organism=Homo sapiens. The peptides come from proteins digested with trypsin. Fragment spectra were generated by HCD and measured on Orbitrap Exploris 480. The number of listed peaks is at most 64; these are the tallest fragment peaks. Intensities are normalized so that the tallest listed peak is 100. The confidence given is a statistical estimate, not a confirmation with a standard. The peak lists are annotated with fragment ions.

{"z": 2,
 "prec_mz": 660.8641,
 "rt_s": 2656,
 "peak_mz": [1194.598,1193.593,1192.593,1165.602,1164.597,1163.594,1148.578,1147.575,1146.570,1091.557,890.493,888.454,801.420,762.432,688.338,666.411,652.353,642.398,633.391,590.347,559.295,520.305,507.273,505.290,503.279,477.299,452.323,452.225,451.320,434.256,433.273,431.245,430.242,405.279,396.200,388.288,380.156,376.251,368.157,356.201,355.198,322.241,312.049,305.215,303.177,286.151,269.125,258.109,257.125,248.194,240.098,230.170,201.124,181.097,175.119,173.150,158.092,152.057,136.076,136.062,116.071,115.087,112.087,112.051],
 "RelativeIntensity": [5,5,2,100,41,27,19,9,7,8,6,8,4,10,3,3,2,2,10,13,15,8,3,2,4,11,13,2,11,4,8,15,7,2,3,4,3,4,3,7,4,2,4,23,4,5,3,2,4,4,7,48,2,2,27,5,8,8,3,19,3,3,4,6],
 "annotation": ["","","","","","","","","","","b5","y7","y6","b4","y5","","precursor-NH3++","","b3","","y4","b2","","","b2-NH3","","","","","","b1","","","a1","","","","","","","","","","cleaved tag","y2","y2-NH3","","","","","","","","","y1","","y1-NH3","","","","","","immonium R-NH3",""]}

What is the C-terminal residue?
Arginine (R).

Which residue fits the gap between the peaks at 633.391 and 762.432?
The difference is 129.041, which corresponds to glutamate (E), residue mass 129.043.

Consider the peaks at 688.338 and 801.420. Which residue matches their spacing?
The step is 113.082; leucine or isoleucine (L/I) has residue mass 113.084 and matches it.

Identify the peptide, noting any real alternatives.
{"[+304.2071]-QSLEQQQR": 0.99}

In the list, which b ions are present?
b1, b2, b3, b4 and b5.

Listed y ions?
y1, y2, y4, y5, y6 and y7.